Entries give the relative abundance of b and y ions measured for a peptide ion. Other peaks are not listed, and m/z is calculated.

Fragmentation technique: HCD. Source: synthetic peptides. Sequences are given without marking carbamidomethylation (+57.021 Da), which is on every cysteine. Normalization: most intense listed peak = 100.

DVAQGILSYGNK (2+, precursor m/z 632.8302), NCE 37
[147.113,9] "y1";
[215.103,100] "b2";
[261.156,18] "y2";
[286.140,17] "b3";
[318.177,42] "y3";
[414.198,2] "b4";
[471.220,6] "b5";
[481.241,35] "y4";
[568.273,40] "y5";
[681.357,28] "y6";
[794.441,5] "y7";
[851.462,27] "y8";
[979.521,3] "y9";
[1050.558,6] "y10"

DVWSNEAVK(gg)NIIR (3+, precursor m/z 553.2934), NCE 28
[175.119,12] "y1";
[215.103,25] "b2";
[288.203,13] "y2";
[379.238,11] "y5^2";
[401.182,3] "b3";
[401.287,6] "y3";
[428.772,7] "y6^2";
[464.290,5] "y7^2";
[515.330,27] "y4";
[528.812,3] "y8^2";
[585.833,15] "y9^2";
[629.349,35] "y10^2";
[722.389,100] "y11^2";
[731.299,2] "b6";
[757.468,32] "y5";
[802.337,2] "b7";
[856.536,20] "y6";
[927.573,20] "y7";
[1056.616,8] "y8";
[1170.659,6] "y9";
[1257.691,4] "y10"

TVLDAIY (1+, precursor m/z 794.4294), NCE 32
[182.081,4] "y1";
[201.123,100] "b2";
[295.165,16] "y2";
[314.207,16] "b3";
[429.234,53] "b4";
[500.271,68] "b5";
[613.356,7] "b6"

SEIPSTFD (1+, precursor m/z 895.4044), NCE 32
[217.082,26] "b2";
[281.113,16] "y2";
[330.166,8] "b3";
[382.161,12] "y3";
[427.219,3] "b4";
[469.193,7] "y4";
[566.246,100] "y5";
[679.330,8] "y6";
[762.367,1] "b7"

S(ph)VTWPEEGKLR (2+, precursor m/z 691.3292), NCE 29
[175.119,3] "y1";
[267.074,4] "b2";
[368.122,12] "b3";
[414.732,11] "y7^2";
[473.319,4] "y4";
[507.772,13] "y8^2";
[558.296,10] "y9^2";
[602.362,4] "y5";
[731.405,4] "y6";
[828.457,100] "y7";
[1014.537,12] "y8";
[1115.584,3] "y9"

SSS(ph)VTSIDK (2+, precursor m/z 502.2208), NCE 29
[147.113,28] "y1";
[175.071,44] "b2";
[262.140,35] "y2";
[342.070,6] "b3";
[375.224,14] "y3";
[458.705,4] "y8^2";
[462.256,31] "y4";
[542.186,2] "b5";
[563.304,100] "y5";
[662.372,31] "y6";
[829.370,33] "y7"

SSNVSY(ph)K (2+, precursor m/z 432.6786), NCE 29
[147.113,23] "y1";
[175.071,22] "b2";
[289.114,10] "b3";
[390.142,31] "y2";
[477.174,100] "y3";
[576.243,45] "y4";
[690.286,44] "y5";
[777.318,8] "y6"

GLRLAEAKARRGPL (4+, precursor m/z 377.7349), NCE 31
[132.102,7] "y1";
[164.111,10] "b3^2";
[171.113,31] "b2";
[229.155,5] "y2";
[256.171,3] "b5^2";
[290.187,23] "y8^3";
[299.693,2] "y5^2";
[327.214,45] "b3";
[335.211,19] "y6^2";
[399.259,31] "y7^2";
[434.777,97] "y8^2";
[440.298,17] "b4";
[442.277,5] "y4";
[446.609,65] "y12^3";
[484.304,16] "y13^3";
[499.299,100] "y9^2";
[511.335,25] "b5";
[534.817,37] "y10^2";
[591.359,7] "y11^2";
[640.378,20] "b6"

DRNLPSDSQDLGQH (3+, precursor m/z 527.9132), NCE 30
[156.077,28] "y1";
[284.135,3] "y2";
[298.661,6] "b5^2";
[341.157,28] "y3";
[386.178,15] "b3";
[392.683,3] "y7^2";
[443.207,8] "b8^2";
[454.241,25] "y4";
[499.262,100] "b4";
[542.239,9] "y10^2";
[569.268,44] "y5";
[598.781,3] "y11^2";
[683.347,15] "b6";
[697.326,10] "y6";
[784.358,9] "y7";
[798.374,34] "b7";
[885.406,6] "b8";
[899.385,6] "y8";
[986.417,4] "y9";
[1128.492,5] "b10"

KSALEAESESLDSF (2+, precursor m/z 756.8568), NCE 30
[166.086,100] "y1";
[253.118,68] "y2";
[368.145,11] "y3";
[400.255,11] "b4";
[529.298,18] "b5";
[600.335,17] "b6";
[729.378,39] "b7";
[816.410,12] "b8";
[945.452,28] "b9";
[1032.484,26] "b10";
[1145.568,19] "b11";
[1260.595,18] "b12"

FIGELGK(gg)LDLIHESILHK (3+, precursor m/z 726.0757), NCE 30
[147.113,9] "y1";
[261.160,26] "b2";
[284.172,10] "y2";
[318.181,6] "b3";
[397.256,4] "y3";
[432.240,8] "y7^2";
[447.224,6] "b4";
[597.372,5] "y5";
[602.838,3] "y10^2";
[659.380,6] "y11^2";
[726.414,46] "y6";
[780.449,11] "y12^2";
[808.960,40] "y13^2";
[863.473,21] "y7";
[865.502,27] "y14^2";
[890.486,4] "b15^2";
[930.023,10] "y15^2";
[958.534,100] "y16^2";
[976.557,5] "y8";
[1015.076,5] "y17^2";
[1015.557,4] "b17^2";
[1089.641,5] "y9";
[1204.668,8] "y10";
[1317.753,5] "y11"

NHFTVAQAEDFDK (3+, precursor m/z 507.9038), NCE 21
[147.113,5] "y1";
[250.616,1] "b4^2";
[252.109,6] "b2";
[262.140,4] "y2";
[300.150,2] "b5^2";
[335.669,34] "b6^2";
[362.661,12] "y6^2";
[399.178,6] "b3";
[399.698,23] "b7^2";
[409.208,6] "y3";
[426.690,19] "y7^2";
[435.217,11] "b8^2";
[462.209,14] "y8^2";
[499.738,2] "b9^2";
[500.225,29] "b4";
[524.235,21] "y4";
[599.294,64] "b5";
[653.278,46] "y5";
[670.331,50] "b6";
[688.299,1] "b12^2";
[724.315,100] "y6";
[798.389,16] "b7";
[852.373,24] "y7";
[869.426,3] "b8";
[923.411,7] "y8"

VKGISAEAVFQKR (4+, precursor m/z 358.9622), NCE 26
[175.119,21] "y1";
[216.140,1] "y3^2";
[228.171,8] "b2";
[243.158,4] "b5^2";
[250.154,1] "y6^3";
[278.676,3] "b6^2";
[285.192,5] "b3";
[289.674,59] "y4^2";
[303.214,18] "y2";
[316.847,3] "y8^3";
[339.208,46] "y5^2";
[343.198,3] "b7^2";
[345.858,1] "y9^3";
[374.727,95] "y6^2";
[398.276,5] "b4";
[431.272,40] "y3";
[439.248,82] "y7^2";
[445.258,15] "y12^3";
[474.767,46] "y8^2";
[485.308,10] "b5";
[518.283,17] "y9^2";
[556.345,10] "b6";
[578.341,100] "y4";
[603.336,6] "y11^2";
[677.409,24] "y5";
[685.388,1] "b7";
[748.446,19] "y6";
[756.425,3] "b8";
[877.489,3] "y7"